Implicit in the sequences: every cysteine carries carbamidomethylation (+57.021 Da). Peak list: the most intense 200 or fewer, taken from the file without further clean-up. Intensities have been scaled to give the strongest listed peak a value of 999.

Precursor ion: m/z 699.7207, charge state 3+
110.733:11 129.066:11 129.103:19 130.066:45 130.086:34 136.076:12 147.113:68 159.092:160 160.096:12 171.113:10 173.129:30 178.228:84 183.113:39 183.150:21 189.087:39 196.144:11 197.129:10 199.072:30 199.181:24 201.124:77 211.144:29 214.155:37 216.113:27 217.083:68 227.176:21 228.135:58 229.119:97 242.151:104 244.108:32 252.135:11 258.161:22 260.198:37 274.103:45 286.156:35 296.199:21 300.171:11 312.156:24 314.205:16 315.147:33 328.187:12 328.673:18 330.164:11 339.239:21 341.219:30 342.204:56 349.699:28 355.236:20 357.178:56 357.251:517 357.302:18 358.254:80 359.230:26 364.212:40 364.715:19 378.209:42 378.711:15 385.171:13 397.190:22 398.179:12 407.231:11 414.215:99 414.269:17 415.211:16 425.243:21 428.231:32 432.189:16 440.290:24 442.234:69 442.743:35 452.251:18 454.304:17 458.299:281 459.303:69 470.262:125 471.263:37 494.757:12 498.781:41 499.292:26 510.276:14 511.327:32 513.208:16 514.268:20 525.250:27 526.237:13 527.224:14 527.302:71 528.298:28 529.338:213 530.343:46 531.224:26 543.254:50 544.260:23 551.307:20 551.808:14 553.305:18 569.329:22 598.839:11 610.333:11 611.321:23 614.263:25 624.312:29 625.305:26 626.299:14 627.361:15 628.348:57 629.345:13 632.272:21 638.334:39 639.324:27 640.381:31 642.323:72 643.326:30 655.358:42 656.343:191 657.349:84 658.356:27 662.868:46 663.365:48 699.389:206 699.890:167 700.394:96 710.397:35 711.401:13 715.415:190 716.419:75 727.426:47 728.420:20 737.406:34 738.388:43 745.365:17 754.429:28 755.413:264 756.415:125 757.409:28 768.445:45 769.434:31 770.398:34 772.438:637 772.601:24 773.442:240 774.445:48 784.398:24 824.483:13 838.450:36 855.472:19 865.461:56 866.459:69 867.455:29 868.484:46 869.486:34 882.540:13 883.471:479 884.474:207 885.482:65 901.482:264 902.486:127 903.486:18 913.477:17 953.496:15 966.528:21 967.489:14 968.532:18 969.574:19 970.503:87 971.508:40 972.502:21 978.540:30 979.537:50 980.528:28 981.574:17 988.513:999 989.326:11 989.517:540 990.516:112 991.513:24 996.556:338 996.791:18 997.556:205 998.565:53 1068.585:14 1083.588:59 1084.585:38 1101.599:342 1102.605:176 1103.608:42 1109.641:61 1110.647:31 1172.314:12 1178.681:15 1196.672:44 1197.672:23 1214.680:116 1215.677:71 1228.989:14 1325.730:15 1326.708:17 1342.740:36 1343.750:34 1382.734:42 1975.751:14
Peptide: LDLQWVQILSEGWATPLK (very high, 99%)
Molecular formula: C99H153N23O27
Bonds covered: 16 of 17
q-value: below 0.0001
Measured neutral mass: 2096.140 Da
Stretches of unproven order: L1-D2
Fragment matches: 129.103 [y1-H2O]; 130.086 [y1-NH3]; 147.113 [y1]; 159.092 [immonium W]; 160.096 [immonium W 13C]; 183.150 [internal PL-CO]; 189.087 [internal SE-CO]; 199.072 [internal SE-H2O]; 199.181 [internal IL-CO]; 201.124 [a2]; 211.144 [internal PL]; 214.155 [internal LQ-CO]; 216.113 [internal GW-CO]; 217.083 [internal SE]; 227.176 [internal IL]; 228.135 [internal VQ]; 229.119 [b2]; 242.151 [internal LQ]; 244.108 [internal GW]; 258.161 [internal WV-CO]; 260.198 [y2]; 274.103 [internal SEG]; 286.156 [internal WV]; 314.205 [a3]; 315.147 [internal QW]; 339.239 [y3-H2O]; 341.219 [internal VQI]; 342.204 [b3]; 349.699 [y6-NH3^2+]; 355.236 [internal QIL]; 357.178 [internal DLQ]; 357.251 [y3]; 358.254 [y3 13C]; 378.209 [y7-NH3^2+]; 378.711 [y7-NH3^2+ 13C]; 414.215 [internal QWV]; 428.231 [internal LQW]; 440.290 [y4-H2O]; 452.251 [b4-H2O]; 454.304 [internal VQIL]; 458.299 [y4]; 459.303 [y4 13C]; 470.262 [b4]; 471.263 [b4 13C]; 494.757 [y9^2+]; 511.327 [y5-H2O]; 527.302 [internal LQWV]; 529.338 [y5]; 530.343 [y5 13C]; 543.254 [internal DLQW]; 544.260 [internal DLQW 13C]; 551.307 [y10^2+]; 551.808 [y10^2+ 13C]; 598.839 [y11-H2O^2+]; 628.348 [a5]; 638.334 [b5-H2O]; 656.343 [b5]; 657.349 [b5 13C]; 658.356 [b5 13C2]; 662.868 [y12-H2O^2+]; 663.365 [y12-NH3^2+]; 715.415 [y6]; 716.419 [y6 13C]; 737.406 [b6-H2O]; 738.388 [b6-NH3]; 754.429 [y7-H2O]; 755.413 [b6]; 756.415 [b6 13C]; 772.438 [y7]; 773.442 [y7 13C]; 774.445 [y7 13C2]; 855.472 [a7]; 865.461 [b7-H2O]; 883.471 [b7]; 884.474 [b7 13C]; 885.482 [b7 13C2]; 901.482 [y8]; 902.486 [y8 13C]; 903.486 [y8 13C2]; 970.503 [y9-H2O]; 971.508 [y9-H2O 13C]; 978.540 [b8-H2O]; 979.537 [b8-NH3]; 988.513 [y9]; 989.517 [y9 13C]; 990.516 [y9 13C2]; 991.513 [y9 13C3]; 996.556 [b8]; 997.556 [b8 13C]; 998.565 [b8 13C2]; 1083.588 [y10-H2O]; 1084.585 [y10-H2O 13C]; 1101.599 [y10]; 1102.605 [y10 13C]; 1103.608 [y10 13C2]; 1109.641 [b9]; 1110.647 [b9 13C]; 1196.672 [b10]; 1197.672 [b10 13C]; 1214.680 [y11]; 1215.677 [y11 13C]; 1342.740 [y12]; 1343.750 [y12 13C]; 1382.734 [b12]

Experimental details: The sample material stems from Mus musculus. Proteolysis: trypsin. Spectra were acquired by HCD fragmentation; the instrument was Orbitrap Fusion Lumos.